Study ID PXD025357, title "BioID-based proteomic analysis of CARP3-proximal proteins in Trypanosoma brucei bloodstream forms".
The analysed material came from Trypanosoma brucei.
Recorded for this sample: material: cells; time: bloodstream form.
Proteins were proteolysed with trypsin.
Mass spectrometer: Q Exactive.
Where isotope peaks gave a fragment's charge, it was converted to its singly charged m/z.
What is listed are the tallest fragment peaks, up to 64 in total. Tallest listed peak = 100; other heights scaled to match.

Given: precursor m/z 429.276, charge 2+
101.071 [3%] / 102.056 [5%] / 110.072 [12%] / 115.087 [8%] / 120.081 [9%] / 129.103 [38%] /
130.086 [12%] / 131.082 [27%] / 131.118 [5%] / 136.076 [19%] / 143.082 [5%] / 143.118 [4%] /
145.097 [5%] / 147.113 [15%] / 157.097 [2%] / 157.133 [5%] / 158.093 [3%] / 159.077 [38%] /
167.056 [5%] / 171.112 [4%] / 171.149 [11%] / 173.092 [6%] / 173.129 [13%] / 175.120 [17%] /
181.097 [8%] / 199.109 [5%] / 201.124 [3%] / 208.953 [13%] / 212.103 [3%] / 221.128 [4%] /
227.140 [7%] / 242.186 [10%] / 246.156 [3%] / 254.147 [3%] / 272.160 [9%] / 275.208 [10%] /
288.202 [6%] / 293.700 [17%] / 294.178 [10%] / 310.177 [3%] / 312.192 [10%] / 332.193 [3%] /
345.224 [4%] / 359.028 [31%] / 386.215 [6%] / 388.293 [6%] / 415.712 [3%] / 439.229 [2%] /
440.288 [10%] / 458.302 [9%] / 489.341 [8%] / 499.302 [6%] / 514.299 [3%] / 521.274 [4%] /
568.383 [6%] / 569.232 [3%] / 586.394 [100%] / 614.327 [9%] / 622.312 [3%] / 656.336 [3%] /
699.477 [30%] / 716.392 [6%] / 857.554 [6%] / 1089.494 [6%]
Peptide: SALPTLKK (near certain, 99%)
PTMs: none
Molecular formula: C39H72N10O11
Calculated mass: 856.5382 Da
Intensity explained: 55%
Bonds covered: 6 of 7
Protein: Phosphoglycerate kinase, glycosomal (P07378)
Protein positions: 42-49
Protein's organism: Trypanosoma brucei
Order not fixed by the main ion series: S1-A2
What each peak is: 129.103 -> y1-H2O; 130.086 -> y1-NH3; 131.082 -> a2; 147.113 -> y1; 159.077 -> b2; 171.112 -> int. PT-CO; 181.097 -> int. PT-H2O; 199.109 -> int. PT; 242.186 -> int. LK; 254.147 -> b3-H2O; 272.160 -> b3; 275.208 -> y2; 293.700 -> y5++; 312.192 -> int. LPT; 388.293 -> y3; 440.288 -> int. PTLK; 489.341 -> y4; 568.383 -> y5-H2O; 586.394 -> y5; 699.477 -> y6